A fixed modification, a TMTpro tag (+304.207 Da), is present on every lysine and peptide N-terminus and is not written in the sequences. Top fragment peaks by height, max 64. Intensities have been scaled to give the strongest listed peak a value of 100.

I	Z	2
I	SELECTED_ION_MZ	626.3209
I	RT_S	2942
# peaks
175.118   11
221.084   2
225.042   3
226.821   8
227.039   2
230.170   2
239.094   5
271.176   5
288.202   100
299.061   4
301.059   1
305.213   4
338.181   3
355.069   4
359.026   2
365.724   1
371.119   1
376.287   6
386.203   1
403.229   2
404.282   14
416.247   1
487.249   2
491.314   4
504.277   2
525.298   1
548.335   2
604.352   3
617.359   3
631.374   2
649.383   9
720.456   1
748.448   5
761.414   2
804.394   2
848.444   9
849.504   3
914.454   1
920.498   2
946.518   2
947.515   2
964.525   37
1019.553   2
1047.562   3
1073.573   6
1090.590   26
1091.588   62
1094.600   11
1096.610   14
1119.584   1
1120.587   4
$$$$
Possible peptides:
#1 YGPYEYR - fairly high, 90%
Modifications: only the fixed ones | Molecular formula: C53[13C]7H83N11[15N]2O16 | Explained intensity: 6% | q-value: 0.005 | Source protein: PilZ domain-containing protein (Bd1482, Q6MMY7) | Observed mass: 1250.627 Da | Order taken from the database: Y1-G2, P3-E5
Peak assignments:
175.118	y1
338.181	y2
525.298	b2
914.454	b5
604.352	b3-H2O
305.213	cleaved tag
Probable second peptide in the scan: VSGTVTDIR (2+, m/z 626.36): y2 288.202, y3 403.229, b2 491.314, y4 504.277, b3 548.335, b4 649.383, b5 748.448, y7 761.414, y8 848.444, b6 849.504, b7 964.525

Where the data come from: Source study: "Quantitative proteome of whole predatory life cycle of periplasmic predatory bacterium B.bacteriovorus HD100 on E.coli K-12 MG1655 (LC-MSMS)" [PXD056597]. organism=Bdellovibrio bacteriovorus HD100. Recorded for this sample: strain: HD100 and K-12 MG1655; material: cell pellet; genotype: wild type; medium: Ca/HEPES buffer. The digest was prepared with trypsin. Instrument | Orbitrap Fusion Lumos.